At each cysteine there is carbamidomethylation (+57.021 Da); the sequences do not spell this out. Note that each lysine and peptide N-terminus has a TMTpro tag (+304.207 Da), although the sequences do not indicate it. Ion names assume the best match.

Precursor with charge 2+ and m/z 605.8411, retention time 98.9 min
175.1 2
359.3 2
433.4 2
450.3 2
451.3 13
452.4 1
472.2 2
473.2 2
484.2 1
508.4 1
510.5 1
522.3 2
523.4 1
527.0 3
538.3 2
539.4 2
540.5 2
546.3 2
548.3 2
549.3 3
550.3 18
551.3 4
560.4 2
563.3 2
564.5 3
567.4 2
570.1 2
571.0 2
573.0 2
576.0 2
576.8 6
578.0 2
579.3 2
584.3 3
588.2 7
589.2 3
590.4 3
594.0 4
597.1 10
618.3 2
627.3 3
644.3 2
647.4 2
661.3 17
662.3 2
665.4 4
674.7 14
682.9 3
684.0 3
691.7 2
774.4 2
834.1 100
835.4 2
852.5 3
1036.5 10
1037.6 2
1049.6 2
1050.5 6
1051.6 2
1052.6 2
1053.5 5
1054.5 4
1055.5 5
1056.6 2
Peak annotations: 175.1 y1, 433.4 b1, 546.3 b2, 550.3 y4, 551.3 y4 13C, 597.1 parent-H2O²⁺, 647.4 y5-H2O, 661.3 b3, 662.3 b3 13C, 665.4 y5, 774.4 b4, 1036.5 b6, 1037.6 b6 13C
Candidate sequences:
1. QLDIFDR - very likely, 90%
Elemental formula: C48[13C]7H88N12[15N]2O16
Theoretical neutral mass: 1209.6678 Da
Explained intensity: 23%
Backbone bonds with an ion: 5 of 6
Taxon: Homo sapiens
Order not fixed by the main ion series: F5-D6

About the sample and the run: The sample derives from Homo sapiens. Recorded for this sample: strain: HEK293; material: streptavidin pulldown of cell lysate; extract: biotinylated proteins (BASU proximity labelling, streptavidin enrichment); mixed conditions: ZIKV sfRNA-BoxB or control RNA motif, Zika virus or mock infection. Digestion: trypsin. Note that the data were acquired on Q Exactive HF with CID fragmentation. Low-resolution MS/MS; allow 0.5 m/z on fragment masses.